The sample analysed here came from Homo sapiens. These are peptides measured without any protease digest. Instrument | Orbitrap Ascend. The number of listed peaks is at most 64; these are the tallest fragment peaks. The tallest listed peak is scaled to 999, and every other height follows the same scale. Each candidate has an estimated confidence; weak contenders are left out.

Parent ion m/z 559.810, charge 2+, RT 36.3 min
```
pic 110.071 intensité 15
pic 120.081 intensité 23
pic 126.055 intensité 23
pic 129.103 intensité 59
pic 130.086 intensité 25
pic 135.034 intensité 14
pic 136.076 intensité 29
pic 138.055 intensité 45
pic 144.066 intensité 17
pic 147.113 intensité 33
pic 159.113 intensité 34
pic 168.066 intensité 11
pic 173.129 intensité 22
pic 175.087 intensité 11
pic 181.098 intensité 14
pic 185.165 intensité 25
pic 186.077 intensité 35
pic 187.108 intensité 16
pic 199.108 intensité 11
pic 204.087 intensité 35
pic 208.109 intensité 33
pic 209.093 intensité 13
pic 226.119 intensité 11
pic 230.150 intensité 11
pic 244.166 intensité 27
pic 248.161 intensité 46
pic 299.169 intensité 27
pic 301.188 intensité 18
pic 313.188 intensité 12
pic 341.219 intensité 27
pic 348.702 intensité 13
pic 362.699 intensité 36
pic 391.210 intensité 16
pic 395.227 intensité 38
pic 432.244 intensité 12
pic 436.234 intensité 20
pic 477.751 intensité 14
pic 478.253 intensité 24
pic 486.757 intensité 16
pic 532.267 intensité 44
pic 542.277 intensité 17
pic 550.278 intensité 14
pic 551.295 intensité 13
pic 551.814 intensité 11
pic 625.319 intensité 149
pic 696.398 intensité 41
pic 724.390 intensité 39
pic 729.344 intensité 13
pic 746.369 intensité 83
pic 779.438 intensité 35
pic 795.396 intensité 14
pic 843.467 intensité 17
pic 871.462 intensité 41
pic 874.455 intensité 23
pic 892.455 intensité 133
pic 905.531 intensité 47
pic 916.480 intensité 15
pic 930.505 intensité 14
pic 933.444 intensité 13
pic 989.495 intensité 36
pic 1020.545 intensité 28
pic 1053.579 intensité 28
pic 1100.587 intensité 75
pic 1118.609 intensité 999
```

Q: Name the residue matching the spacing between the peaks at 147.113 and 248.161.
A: The gap comes to 101.048. The residue that fits is threonine (T), residue mass 101.048.

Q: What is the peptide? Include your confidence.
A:
1. RAYPHVFTK (confidence 99%)

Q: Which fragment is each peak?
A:
imm H 110.071
imm F 120.081
y1-H2O 129.103
y1-NH3 130.086
imm Y 136.076
y1 147.113
y2-H2O 230.150
y2 248.161
b6(2+) 362.699
b3 391.210
y3 395.227
b7(2+) 436.234
b8-H2O(2+) 477.751
b8(2+) 486.757
p-NH3(2+) 551.295
b5 625.319
a6 696.398
b6 724.390
a7 843.467
b7 871.462
y7-NH3 874.455
p 1118.609

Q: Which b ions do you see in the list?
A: b3, b5, b6, b7 and b8.

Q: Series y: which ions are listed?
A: y1, y2 and y3.

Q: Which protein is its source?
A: Cytochrome b-c1 complex subunit 8 (UQCRQ, O14949), residues 25 to 33.